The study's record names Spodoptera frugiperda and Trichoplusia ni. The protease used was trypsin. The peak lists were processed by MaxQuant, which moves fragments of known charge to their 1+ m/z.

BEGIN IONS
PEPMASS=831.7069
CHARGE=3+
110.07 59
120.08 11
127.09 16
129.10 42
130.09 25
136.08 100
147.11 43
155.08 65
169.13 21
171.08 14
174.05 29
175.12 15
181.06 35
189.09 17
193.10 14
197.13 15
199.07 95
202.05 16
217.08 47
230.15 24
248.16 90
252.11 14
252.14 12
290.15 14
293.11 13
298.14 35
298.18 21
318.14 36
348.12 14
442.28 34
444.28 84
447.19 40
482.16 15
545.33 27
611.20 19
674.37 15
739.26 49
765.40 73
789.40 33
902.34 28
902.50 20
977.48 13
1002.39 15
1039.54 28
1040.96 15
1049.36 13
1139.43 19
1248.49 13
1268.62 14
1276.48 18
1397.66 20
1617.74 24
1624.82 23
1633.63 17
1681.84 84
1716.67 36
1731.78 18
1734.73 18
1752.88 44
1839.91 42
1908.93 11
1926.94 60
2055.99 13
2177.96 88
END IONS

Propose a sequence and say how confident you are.
1. ESVPGYENGYENDHLDETPVTK (prob. 99%)

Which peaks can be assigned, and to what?
147.11 is y(1) | 248.16 is y(2) | 444.28 is y(4) | 545.33 is y(5) | 674.37 is y(6) | 789.40 is y(7) | 1039.54 is y(9) | 1268.62 is y(11) | 1397.66 is y(12) | 1617.74 is y(14) | 1731.78 is y(15) | 1040.96 is y(18)^2 | 2177.96 is y(19) | 217.08 is b(2) | 129.10 is y(1)-H2O | 130.09 is y(1)-NH3 | 230.15 is y(2)-H2O | 199.07 is b(2)-H2O | 298.14 is b(3)-H2O | 189.09 is a(2) | 127.09 is PG-CO internal | 155.08 is PG internal | 169.13 is VP-CO internal | 197.13 is VP internal | 293.11 is YE internal | 298.18 is TPV internal | 318.14 is PGY internal | 447.19 is PGYE internal | 110.07 is Imm-H | 136.08 is Imm-Y